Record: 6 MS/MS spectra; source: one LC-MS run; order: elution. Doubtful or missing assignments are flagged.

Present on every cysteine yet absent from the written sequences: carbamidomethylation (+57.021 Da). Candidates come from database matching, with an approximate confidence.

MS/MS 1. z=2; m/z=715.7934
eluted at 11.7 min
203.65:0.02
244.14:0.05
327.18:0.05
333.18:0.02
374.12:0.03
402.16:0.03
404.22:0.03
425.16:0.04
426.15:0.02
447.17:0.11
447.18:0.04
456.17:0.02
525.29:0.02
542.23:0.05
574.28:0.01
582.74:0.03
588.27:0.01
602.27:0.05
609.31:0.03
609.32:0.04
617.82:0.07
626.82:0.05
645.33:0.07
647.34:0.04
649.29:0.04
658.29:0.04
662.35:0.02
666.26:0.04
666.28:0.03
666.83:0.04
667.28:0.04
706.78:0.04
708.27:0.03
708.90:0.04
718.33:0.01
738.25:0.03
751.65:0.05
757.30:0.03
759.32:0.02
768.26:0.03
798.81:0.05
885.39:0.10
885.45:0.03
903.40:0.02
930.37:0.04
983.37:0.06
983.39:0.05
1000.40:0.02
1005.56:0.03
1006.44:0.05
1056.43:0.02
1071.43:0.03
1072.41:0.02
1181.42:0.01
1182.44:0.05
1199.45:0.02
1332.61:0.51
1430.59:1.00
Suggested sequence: SRT(+79.97)PPS(+79.97)APSQSR (likely); or S(+79.97)RTPPS(+79.97)APSQSR (long shot)
Too few site-determining ions to place the modification firmly.
Source protein: Serine/arginine repetitive matrix protein 2 (SRRM2, Q9UQ35)
Protein positions: 2407-2418
Taxon: Homo sapiens
Annotation (best match): precursor 1430.59; y6 645.33; b2 244.14; y9 1006.44; b3-H3PO4 327.18; precursor-H2O++ 706.78; b6-H2O 768.26; b7-H3PO4 759.32; y5 574.28

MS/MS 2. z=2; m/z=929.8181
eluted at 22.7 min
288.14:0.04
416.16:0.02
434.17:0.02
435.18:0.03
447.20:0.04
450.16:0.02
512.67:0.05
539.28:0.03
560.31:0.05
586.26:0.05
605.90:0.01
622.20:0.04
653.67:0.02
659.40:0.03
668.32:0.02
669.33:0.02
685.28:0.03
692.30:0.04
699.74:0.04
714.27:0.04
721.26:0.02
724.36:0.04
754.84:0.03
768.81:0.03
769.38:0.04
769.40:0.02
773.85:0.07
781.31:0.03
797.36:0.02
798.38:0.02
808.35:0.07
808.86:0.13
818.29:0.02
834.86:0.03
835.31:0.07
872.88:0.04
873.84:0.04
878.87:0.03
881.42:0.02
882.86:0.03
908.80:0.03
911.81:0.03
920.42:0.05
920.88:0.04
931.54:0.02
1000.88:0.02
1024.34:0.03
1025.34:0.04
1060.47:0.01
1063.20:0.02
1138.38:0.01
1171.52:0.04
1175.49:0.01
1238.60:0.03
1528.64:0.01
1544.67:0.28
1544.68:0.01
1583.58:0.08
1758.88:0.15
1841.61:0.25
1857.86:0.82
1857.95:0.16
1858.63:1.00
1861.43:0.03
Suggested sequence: CDSVCVNPY(+79.97)HY(+79.97)ER (very likely)
Formula: C71H105N21O30P2S2
Source protein: Mothers against decapentaplegic homolog 4 (SMAD4, Q13485)
Protein positions: 123-135
Taxon: Homo sapiens
Annotation: precursor 1858.63; y11 1583.58; b7 835.31; y6++ 512.67; b5 622.20; y6 M+1 1025.34; y6 1024.34; b7-NH3 818.29; b6 721.26; y7 1138.38

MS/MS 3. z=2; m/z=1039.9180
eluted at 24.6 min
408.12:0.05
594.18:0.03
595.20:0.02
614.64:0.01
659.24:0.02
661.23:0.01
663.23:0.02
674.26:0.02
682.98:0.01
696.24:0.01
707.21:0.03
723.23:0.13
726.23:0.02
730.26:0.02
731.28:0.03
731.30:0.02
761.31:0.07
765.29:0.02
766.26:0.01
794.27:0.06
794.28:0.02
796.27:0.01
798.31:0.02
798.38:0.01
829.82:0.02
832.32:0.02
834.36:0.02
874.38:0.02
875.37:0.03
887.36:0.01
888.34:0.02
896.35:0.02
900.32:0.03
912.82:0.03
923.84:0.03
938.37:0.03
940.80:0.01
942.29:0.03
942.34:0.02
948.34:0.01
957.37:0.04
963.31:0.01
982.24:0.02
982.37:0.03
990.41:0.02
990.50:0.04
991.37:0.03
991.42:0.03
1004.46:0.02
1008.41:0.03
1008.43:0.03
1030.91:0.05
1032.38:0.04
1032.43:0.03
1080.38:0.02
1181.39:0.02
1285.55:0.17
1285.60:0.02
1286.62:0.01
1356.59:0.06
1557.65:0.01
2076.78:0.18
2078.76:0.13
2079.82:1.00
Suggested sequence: M(+15.99)MEDAEAPGEQLY(+79.97)QQSR (toss-up); or MM(+15.99)EDAEAPGEQLY(+79.97)QQSR (long shot); or M(+15.99)MEDAEAPGEQLYQQS(+79.97)R (long shot)
Too few site-determining ions to place the modification firmly.
Source protein: UPF0449 protein C19orf25 (C19orf25, Q9UFG5)
Protein positions: 51-67
Taxon: Homo sapiens
Annotation (best match): y10 1285.55; b6 723.23; y5 761.31; b7 794.27; y11 1356.59; precursor-H2O++ 1030.91; b3 408.12; b5 594.18; y6 874.38; b9 948.34

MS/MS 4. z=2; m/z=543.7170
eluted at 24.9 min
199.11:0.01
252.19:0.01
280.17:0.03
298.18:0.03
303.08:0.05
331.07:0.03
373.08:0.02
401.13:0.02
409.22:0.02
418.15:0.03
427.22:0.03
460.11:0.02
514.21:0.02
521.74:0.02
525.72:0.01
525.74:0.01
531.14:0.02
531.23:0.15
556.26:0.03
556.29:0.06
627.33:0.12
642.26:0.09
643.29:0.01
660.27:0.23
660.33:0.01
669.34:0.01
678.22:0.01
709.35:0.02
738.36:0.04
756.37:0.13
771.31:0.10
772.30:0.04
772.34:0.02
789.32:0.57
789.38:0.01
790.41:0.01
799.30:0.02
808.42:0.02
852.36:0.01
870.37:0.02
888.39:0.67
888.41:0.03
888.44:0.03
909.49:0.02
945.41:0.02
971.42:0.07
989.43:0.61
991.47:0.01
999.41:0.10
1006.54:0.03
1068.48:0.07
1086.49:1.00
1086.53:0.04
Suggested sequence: SY(+79.97)EAFYAR (likely); or S(+79.97)YEAFYAR (long shot)
Too few site-determining ions to place the modification firmly.
Source protein: Protein TANC1 (TANC1, Q9C0D5)
Protein positions: 1369-1376
Taxon: Homo sapiens
Annotation (best match): y6 756.37; y5 627.33; y7 999.41; y4 556.29; a2 303.08; y6-H2O 738.36; b2 331.07; b3 460.11; b4 531.14; y3 409.22; b5 678.22

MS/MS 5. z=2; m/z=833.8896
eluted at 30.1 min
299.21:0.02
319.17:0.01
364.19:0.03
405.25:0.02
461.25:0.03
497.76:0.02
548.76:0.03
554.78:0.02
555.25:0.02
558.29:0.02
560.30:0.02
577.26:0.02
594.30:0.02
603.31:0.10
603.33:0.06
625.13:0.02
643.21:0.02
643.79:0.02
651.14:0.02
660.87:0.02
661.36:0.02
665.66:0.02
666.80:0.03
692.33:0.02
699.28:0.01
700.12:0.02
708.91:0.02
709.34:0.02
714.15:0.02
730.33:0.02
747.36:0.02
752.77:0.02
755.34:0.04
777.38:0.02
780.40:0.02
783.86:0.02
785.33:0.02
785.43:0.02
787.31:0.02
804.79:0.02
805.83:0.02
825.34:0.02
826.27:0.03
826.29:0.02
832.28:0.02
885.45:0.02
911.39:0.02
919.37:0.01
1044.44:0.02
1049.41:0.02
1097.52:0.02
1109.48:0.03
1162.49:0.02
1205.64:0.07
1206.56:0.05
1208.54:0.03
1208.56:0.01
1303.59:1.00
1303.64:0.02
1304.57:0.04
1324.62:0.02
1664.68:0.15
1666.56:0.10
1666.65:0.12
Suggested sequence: SYLPPPEQPS(+79.97)SGSLK (long shot); or SYLPPPEQPSS(+79.97)GSLK (long shot); or SYLPPPEQPSSGS(+79.97)LK (long shot)
Too few site-determining ions to place the modification firmly.
Source protein: RNA-binding protein 26 (RBM26, Q5T8P6)
Protein positions: 80-94
Taxon: Homo sapiens
Annotation (best match): y12 1303.59; y12-H3PO4++ 603.31; y12-H3PO4 1205.64; y11 1206.56; y7 755.34; b3 364.19; b4 461.25; y10 1109.48; y12-NH3++ 643.79; int(LPPP) 405.25; y10++ 555.25; y8-H3PO4 785.43; y6-H3PO4 560.30; y11-H3PO4++ 554.78; b5 558.29

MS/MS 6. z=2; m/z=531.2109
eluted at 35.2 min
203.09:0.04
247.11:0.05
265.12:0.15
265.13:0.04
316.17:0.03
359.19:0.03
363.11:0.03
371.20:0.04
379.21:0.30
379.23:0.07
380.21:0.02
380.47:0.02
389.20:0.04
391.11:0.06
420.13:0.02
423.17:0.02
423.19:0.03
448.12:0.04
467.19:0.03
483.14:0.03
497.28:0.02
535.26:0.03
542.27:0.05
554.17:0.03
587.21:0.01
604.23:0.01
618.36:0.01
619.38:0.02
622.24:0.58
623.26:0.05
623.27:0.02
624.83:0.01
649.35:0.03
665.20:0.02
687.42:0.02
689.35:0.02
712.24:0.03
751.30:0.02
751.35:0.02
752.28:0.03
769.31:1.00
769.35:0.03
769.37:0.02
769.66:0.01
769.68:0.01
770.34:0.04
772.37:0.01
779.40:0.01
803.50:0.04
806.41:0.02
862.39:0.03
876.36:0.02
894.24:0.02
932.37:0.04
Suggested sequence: EYFY(+79.97)GFR (near certain)
Formula: C49H61N10O15P
Source protein: Polyribonucleotide 5'-hydroxyl-kinase Clp1 (CLP1, Q92989)
Protein positions: 303-309
Taxon: Homo sapiens
Annotation: y5 769.31; y4 622.24; y3 379.21; a2 265.12; y6 932.37; y5-NH3 752.28; int(YFY(+79.97)) 554.17; b4-H2O 665.20; y4-H2O 604.23

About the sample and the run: The material is from Homo sapiens. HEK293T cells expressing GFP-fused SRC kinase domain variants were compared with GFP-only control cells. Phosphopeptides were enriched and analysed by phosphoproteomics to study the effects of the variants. Sample conditions: strain: HEK293T; material: cell lysate; extract: TiO2 phosphopeptide enrichment. Protease used: trypsin.